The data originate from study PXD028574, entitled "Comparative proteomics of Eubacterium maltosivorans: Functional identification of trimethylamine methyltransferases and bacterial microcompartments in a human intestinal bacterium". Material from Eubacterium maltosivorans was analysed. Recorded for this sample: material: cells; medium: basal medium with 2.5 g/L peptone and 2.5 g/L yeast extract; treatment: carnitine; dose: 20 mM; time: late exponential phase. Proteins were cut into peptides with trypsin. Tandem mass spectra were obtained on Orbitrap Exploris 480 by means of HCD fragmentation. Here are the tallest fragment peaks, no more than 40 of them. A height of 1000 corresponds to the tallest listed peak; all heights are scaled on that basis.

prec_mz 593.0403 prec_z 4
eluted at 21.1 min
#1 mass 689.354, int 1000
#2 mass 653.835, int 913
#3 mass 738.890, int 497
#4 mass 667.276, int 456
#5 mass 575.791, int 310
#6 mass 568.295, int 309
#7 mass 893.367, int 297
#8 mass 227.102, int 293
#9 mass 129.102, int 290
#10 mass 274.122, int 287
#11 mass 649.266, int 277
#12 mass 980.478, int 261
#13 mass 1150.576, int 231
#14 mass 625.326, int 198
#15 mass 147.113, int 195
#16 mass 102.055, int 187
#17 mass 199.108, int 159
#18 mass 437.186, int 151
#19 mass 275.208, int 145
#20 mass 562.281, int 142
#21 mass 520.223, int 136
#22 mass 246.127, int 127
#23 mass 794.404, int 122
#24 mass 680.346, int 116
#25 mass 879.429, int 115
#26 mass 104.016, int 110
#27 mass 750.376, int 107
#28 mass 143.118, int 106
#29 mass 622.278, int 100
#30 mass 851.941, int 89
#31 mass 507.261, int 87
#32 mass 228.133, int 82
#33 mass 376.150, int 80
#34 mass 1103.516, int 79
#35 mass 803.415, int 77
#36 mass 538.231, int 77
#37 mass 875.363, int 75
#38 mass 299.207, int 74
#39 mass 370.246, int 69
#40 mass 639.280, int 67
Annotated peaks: 147.113 y1 +K | 275.208 y2 +K | 507.261 y4 +CE | 622.278 y5 +D | 750.376 y6 +K | 879.429 y7 +E | 980.478 y8 +T | 1150.576 y10 +GL | 575.791 y10++ | 625.326 y11++ +V | 653.835 y12++ +G | 689.354 y13++ +A | 738.890 y14++ +V | 803.415 y15++ +E | 851.941 y16++ +P | 568.295 y16+++ | 274.122 b2 +C[+71.0371]V | 437.186 b3 +Y | 538.231 b4 +T | 667.276 b5 +E | 893.367 b7 +PE | 129.102 y1-H2O | 680.346 y13-H2O++ | 794.404 y15-H2O++ | 520.223 b4-H2O | 649.266 b5-H2O | 875.363 b7-H2O | 1103.516 b20-NH3++ | 246.127 a2 | 639.280 a5 | 199.108 internal EP-CO | 227.102 internal EP | 228.133 internal VAG | 102.055 E immonium
Interpretation: C[+71.0371]VYTEPEVAGVGLTEKDCEKK
Probability correct: 70%
Measured neutral mass: 2368.132 Da